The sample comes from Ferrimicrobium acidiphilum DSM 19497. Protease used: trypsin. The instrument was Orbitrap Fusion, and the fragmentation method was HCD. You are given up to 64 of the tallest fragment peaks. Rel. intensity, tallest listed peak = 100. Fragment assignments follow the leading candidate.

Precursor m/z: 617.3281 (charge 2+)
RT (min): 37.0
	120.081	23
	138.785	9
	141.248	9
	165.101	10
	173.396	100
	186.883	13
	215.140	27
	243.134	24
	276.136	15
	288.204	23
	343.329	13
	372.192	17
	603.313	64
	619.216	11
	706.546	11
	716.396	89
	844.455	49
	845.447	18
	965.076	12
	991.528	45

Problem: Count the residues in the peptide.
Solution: 10 residues long.

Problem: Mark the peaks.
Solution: y2 (288.204) | y5 (603.313) | y6 (716.396) | y7 (844.455) | y8 (991.528) | b2 (243.134) | b3-H2O (372.192) | a2 (215.140) | internal FQ (276.136) | Imm-F (120.081)

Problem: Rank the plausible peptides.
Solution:
  ELFQLAQ[Deamidated]DIR (95%)

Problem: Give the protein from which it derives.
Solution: Inner membrane protein YccS (yccS2, A0A0D8FUN3), residues 228 to 237.

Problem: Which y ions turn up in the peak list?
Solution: y2, y5, y6, y7 and y8.